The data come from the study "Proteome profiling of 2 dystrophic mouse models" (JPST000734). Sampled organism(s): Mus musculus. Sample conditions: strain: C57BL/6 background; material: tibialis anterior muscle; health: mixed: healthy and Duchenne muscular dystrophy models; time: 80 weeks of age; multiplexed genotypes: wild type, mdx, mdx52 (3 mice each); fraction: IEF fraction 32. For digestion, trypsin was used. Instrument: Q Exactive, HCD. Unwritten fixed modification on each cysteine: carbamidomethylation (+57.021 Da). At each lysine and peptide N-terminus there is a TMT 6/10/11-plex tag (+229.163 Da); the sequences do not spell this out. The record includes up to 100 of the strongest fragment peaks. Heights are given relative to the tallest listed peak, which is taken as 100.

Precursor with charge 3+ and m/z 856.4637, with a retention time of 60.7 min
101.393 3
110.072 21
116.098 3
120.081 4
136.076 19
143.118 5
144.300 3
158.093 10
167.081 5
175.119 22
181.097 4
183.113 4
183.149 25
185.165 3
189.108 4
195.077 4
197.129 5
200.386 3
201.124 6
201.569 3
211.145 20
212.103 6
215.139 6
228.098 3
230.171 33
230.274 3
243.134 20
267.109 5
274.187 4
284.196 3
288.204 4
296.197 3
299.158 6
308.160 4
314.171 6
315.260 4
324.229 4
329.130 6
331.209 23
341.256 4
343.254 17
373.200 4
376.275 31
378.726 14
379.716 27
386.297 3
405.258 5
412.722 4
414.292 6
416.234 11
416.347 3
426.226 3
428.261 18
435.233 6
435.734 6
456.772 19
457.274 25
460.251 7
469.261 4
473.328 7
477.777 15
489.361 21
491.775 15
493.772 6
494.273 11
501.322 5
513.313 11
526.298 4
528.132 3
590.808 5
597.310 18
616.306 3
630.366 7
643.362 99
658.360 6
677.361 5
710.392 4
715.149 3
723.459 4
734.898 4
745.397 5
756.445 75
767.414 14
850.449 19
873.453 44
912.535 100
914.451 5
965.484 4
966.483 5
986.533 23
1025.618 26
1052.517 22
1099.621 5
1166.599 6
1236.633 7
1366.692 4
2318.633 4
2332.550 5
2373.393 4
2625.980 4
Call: LAGGDLVGLLEALSDM[+15.9949]GLHEGVR
Chance of being right: 99%
Not ruled out: -
Mods: oxidation on M16; Chemical formula: C108[13C]4H188N29[15N]O36S; Calculated monoisotopic mass: 2566.3628 Da; Precursor error: +2.5 ppm; Cleavages seen: 14 of 22; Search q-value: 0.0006; Protein: Nuclear factor NF-kappa-B p100 subunit (Nfkb2, Q9WTK5); Protein positions: 823-845; Protein's organism: Mus musculus; Observed mass: 2566.369 Da
Interpreted peaks: 175.119 y1+; 274.187 y2+; 331.209 y3+; 460.251 y4+; 597.310 y5+; 299.158 y5++; 710.392 y6+; 767.414 y7+; 914.451 y8+; 343.254 b1+; 414.292 b2+; 643.362 b5+; 756.445 b6+; 912.535 b8+; 1025.618 b9+; 158.093 y1-NH3+; 850.449 y8-CH4SO+; 965.484 y9-CH4SO+; 1052.517 y10-CH4SO+; 1236.633 y12-CH4SO+; 315.260 a1+; 386.297 a2+; 183.113 int(LS-H2O); 201.124 int(LS); 215.139 int(LE-CO); 243.134 int(LE); 267.109 int(HE); 284.196 int(GLL); 314.171 int(LEA); 110.072 Imm-H; 230.171 tag ion